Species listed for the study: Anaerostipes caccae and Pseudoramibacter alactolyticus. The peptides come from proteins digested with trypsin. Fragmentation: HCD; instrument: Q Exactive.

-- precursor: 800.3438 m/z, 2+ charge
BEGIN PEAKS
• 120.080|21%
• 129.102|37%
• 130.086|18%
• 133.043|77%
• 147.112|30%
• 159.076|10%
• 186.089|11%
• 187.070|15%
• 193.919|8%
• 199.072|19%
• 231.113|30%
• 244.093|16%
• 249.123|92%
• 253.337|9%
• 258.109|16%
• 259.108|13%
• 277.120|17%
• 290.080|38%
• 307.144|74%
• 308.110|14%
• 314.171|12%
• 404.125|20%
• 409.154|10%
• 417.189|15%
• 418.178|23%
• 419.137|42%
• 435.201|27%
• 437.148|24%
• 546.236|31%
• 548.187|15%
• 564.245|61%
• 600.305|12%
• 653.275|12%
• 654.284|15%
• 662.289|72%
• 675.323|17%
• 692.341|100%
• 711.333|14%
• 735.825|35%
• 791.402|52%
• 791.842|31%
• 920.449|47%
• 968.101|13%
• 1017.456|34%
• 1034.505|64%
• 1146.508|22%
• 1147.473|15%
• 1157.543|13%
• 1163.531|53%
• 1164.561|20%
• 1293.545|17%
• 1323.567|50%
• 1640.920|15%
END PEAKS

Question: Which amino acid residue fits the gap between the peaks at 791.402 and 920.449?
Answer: Subtraction gives 129.047, which matches the residue mass of glutamate (E) (129.043).

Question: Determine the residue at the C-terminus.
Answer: Lysine (K)

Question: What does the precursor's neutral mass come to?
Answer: 1598.673 Da, which is the difference m/z − 1.00728 multiplied by 2.

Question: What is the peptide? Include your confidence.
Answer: EFC[+57.0215]ENEVKEQC[+57.0215]K
Match probability: 99%

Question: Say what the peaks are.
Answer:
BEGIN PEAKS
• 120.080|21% Imm-F
• 129.102|37% y1-H2O
• 130.086|18% y1-NH3
• 133.043|77% Imm-C(cam)
• 147.112|30% y1
• 159.076|10% none
• 186.089|11% none
• 187.070|15% none
• 193.919|8% none
• 199.072|19% none
• 231.113|30% none
• 244.093|16% EN internal
• 249.123|92% a2
• 253.337|9% none
• 258.109|16% EQ internal
• 259.108|13% b2-H2O
• 277.120|17% b2
• 290.080|38% C[+57.0215]E internal
• 307.144|74% y2
• 308.110|14% none
• 314.171|12% none
• 404.125|20% C[+57.0215]EN internal
• 409.154|10% a3
• 417.189|15% y3-H2O
• 418.178|23% y3-NH3
• 419.137|42% b3-H2O
• 435.201|27% y3
• 437.148|24% b3
• 546.236|31% y4-H2O
• 548.187|15% b4-H2O
• 564.245|61% y4
• 600.305|12% none
• 653.275|12% y10-H2O++
• 654.284|15% none
• 662.289|72% y10++
• 675.323|17% y5-NH3
• 692.341|100% y5
• 711.333|14% none
• 735.825|35% y11++
• 791.402|52% y6
• 791.842|31% precursor-NH3++
• 920.449|47% y7
• 968.101|13% none
• 1017.456|34% y8-NH3
• 1034.505|64% y8
• 1146.508|22% y9-NH3
• 1147.473|15% b9-H2O
• 1157.543|13% none
• 1163.531|53% y9
• 1164.561|20% none
• 1293.545|17% b10
• 1323.567|50% y10
• 1640.920|15% none
END PEAKS

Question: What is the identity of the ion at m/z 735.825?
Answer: m/z 735.825 is assigned as y11++, that is, the last 11 residues (FCENEVKEQCK), charge 2+.

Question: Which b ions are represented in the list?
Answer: b2, b3 and b10.